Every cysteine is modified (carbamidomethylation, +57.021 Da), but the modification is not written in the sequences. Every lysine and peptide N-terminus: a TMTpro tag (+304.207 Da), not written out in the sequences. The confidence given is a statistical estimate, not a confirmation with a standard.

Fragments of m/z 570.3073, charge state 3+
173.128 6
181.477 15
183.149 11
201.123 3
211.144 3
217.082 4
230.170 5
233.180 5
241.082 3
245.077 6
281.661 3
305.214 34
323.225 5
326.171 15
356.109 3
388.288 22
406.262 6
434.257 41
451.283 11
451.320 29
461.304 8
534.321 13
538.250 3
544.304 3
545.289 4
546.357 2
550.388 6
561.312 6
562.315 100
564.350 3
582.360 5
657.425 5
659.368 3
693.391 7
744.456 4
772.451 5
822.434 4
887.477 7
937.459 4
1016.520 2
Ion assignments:
mz,ion
451.320,y1 +K
582.360,y2 +M
693.391,y3 +E[Dehydrated]
822.434,y4 +E
937.459,y5 +D
434.257,b1 +E
562.315,b2 +Q
659.368,b3 +P
772.451,b4 +L
887.477,b5 +D
1016.520,b6 +E
564.350,y2-H2O
544.304,b2-H2O
545.289,b2-NH3
406.262,a1
534.321,a2
744.456,a4
183.149,internal-PL-CO
211.144,internal-PL
217.082,internal-DE-CO
241.082,internal-EE[Dehydrated]
245.077,internal-DE
326.171,internal-PLD
356.109,internal-DEE[Dehydrated]
305.214,tag ion
Top candidate: EQPLDEE[Dehydrated]MK (strong, 85%)
Modifications: dehydration on E7; Share of listed intensity explained: 75%; Observed mass: 1707.900 Da; Stretches of unproven order: none

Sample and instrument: The study covers Homo sapiens and Mus musculus. The study tests whether the enzyme PCMT1 forms the C-terminal cyclic imide degron recognised by cereblon (CRBN), and how PCMT1 and CRBN regulate substrates such as GLUL and PPA1. The deposited runs are high-pH fractions of one TMT-multiplexed proteome of hippocampus from wild-type and Crbn knockout mice, with 4 mice per genotype. Sample details: run type: fraction series; material: hippocampus; tmt channels: wild type and Crbn knockout mice (4 each); fraction: 4. The peptides come from proteins digested with trypsin. Acquisition: HCD on Orbitrap Eclipse.